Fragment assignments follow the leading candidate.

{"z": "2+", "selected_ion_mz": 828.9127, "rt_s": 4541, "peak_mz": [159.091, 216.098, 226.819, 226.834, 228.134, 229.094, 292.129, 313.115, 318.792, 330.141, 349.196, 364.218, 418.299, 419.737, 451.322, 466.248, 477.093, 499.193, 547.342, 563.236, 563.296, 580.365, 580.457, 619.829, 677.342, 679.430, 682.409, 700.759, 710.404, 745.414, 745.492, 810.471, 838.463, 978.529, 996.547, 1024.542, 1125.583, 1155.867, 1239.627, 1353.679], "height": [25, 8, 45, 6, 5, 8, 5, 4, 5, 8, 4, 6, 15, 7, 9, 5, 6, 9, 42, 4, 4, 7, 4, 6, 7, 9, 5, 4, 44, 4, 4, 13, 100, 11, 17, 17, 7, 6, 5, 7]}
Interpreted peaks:
- 838.463: b4
- 710.404: b3
- 547.342: b2
- 159.091: Imm-W
- 1024.542: b5
- 996.547: a5
- 418.299: b1
- 810.471: a4
- 330.141: TNN internal
- 229.094: NN internal
- 216.098: TN internal
- 1353.679: b8
- 1125.583: b6
- 1239.627: b7
- 682.409: a3
- 292.129: YQ internal
- 228.134: NI internal
Suggested sequence: [+304.2071]-LEYQWTNNIGD
Estimated probability: 0.99
Could also be: none in contention
Matched intensity: 65%
Bond coverage: 8 of 10
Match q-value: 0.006
Neutral mass: 1655.811 Da
Peptide ends: one end was not made by the enzyme
Stretches of unproven order: I9-D11

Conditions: The peptides come from proteins digested with trypsin. Measured on Orbitrap Fusion Lumos.